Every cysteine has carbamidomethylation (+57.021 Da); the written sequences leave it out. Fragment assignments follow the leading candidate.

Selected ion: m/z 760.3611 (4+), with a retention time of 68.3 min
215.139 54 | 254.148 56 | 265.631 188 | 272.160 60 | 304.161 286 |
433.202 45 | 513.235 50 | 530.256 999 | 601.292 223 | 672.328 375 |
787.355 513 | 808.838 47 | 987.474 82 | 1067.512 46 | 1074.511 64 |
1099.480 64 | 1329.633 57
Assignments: 272.16 a3 | 530.26 b5
Best match: DIAMVFQNYALYPHMSVYDNMAFGLK
Estimated confidence: 0.60
Runners-up: other, 0.40
Measured neutral mass: 3037.415 Da

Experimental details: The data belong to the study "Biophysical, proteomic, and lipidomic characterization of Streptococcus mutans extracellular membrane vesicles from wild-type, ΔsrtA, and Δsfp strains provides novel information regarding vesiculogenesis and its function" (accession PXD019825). The sample under study is from Streptococcus mutans serotype C. Proteins were cut into peptides with trypsin. Source instrument: Q Exactive HF.